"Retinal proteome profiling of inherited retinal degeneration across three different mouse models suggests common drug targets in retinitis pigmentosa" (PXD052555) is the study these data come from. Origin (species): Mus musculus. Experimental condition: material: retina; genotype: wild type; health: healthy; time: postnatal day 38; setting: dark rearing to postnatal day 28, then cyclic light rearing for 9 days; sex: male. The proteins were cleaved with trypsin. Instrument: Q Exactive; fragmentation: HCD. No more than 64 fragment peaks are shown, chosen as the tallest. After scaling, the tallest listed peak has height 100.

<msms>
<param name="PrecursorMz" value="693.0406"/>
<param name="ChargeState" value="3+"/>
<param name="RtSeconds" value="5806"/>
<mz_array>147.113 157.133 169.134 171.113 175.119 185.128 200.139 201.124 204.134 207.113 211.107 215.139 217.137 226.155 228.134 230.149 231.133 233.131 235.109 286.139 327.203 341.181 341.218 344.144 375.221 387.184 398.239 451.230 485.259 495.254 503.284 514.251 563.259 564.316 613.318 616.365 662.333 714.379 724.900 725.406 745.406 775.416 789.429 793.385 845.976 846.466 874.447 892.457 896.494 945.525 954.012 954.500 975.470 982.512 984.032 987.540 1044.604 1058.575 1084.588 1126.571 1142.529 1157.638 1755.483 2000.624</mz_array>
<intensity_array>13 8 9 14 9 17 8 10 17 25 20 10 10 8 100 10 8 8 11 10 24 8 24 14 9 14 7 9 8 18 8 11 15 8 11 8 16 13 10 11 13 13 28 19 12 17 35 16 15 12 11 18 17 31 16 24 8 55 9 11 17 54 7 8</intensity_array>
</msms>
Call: IGDTIEFRGPNGLLVYQGK
Confidence: 99%
Not ruled out: -
Formula: C94H149N25O28
Calculated mass: 2076.1004 Da
Precursor error: -0.2 ppm
Source protein: NADH-cytochrome b5 reductase 3 (Cyb5r3, Q9DCN2)
Protein's organism: Mus musculus
Precursor neutral mass: 2076.100 Da
Ions assigned: 147.11 (y1), 204.13 (y2), 495.25 (y4), 724.90 (y13++), 789.43 (y14++), 845.98 (y15++), 896.49 (y16++), 954.01 (y17++), 982.51 (y18++), 171.11 (b2), 286.14 (b3), 387.18 (b4), 725.41 (y13++ M+1)
Looks chimeric with: VQVALEELQDLK (2+), giving 228.13 (b2), 327.20 (b3), 375.22 (y3), 398.24 (b4), 503.28 (y4), 616.37 (y5), 745.41 (y6), 874.45 (y7), 987.54 (y8), 1058.58 (y9), 1157.64 (y10)